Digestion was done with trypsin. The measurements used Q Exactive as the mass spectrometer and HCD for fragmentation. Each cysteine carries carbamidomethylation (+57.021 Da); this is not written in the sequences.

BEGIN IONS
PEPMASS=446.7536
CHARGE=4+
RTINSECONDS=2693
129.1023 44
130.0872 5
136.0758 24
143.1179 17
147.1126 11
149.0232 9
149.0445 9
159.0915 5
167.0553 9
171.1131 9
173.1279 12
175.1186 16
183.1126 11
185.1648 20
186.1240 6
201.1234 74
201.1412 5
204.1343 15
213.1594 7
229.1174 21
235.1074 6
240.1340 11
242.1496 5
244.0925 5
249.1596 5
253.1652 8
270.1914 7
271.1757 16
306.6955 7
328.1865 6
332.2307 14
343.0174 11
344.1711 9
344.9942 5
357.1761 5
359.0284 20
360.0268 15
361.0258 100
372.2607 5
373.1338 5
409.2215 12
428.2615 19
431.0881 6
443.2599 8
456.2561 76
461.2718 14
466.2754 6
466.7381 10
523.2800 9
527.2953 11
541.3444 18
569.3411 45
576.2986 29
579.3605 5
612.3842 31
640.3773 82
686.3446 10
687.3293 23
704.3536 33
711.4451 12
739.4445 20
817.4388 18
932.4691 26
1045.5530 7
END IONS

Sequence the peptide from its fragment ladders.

The neutral mass is 1782.985 Da for the 4+ precursor at m/z 446.7536.

For the y series, read from the C-terminus and start from water plus a proton (19.018):
y1 147.1126: +128.0948 = K
y2 204.1343: +57.0217 = G
y3 332.2307: +128.0964 = K
y4 461.2718: +129.0411 = E
y5 576.2986: +115.0268 = D
y6 704.3536: +128.0550 = Q
y7 817.4388: +113.0852 = L/I
y8 932.4691: +115.0303 = D
y9 1045.5530: +113.0839 = L/I
Taking the last y ion from MH+ leaves 738.44 = an unassigned stretch

The b series goes from the N-terminus, and its starting value is a proton (1.007):
b2 270.1914: +269.1841 = possibly L/I + R (order not shown)
b 456.2561: +186.0647 = possibly W, or A + D, or E + G (order not shown)
b 569.3411: +113.0850 = L/I
b 640.3773: +71.0362 = A
b 739.4445: +99.0672 = V

That gives [269.1841][186.0647]LAVLDLQDEKGK; these steps do not settle the rest. Each L may be isoleucine.

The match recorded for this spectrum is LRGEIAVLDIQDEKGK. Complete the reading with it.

The gap of 269.1841 is LR, calculated 269.185.
The gap of 186.0647 is GE, calculated 186.064.
Its calculated mass is 1782.984 Da, and the precursor gives 1782.985.

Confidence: very strong, 99%
Ions assigned:
m/z 129.1023: y1-H2O
m/z 130.0872: y1-NH3
m/z 143.1179: int. AV-CO
m/z 147.1126: y1
m/z 171.1131: int. AV
m/z 185.1648: int. VL-CO
m/z 186.1240: y2-H2O
m/z 201.1234: int. LD-CO
m/z 204.1343: y2
m/z 213.1594: int. VL
m/z 229.1174: int. LD
m/z 242.1496: int. IQ
m/z 244.0925: int. QD
m/z 253.1652: b2-NH3
m/z 270.1914: b2
m/z 328.1865: int. VLD
m/z 332.2307: y3
m/z 344.1711: y6-NH3(2+)
m/z 357.1761: int. DIQ
m/z 373.1338: int. QDE
m/z 409.2215: y7(2+)
m/z 428.2615: a4
m/z 443.2599: y4-H2O
m/z 456.2561: b4
m/z 461.2718: y4
m/z 466.7381: y8(2+)
m/z 523.2800: y9(2+)
m/z 541.3444: a5
m/z 569.3411: b5
m/z 576.2986: y5
m/z 612.3842: a6
m/z 640.3773: b6
m/z 686.3446: y6-H2O
m/z 687.3293: y6-NH3
m/z 704.3536: y6
m/z 739.4445: b7
m/z 817.4388: y7
m/z 932.4691: y8
m/z 1045.5530: y9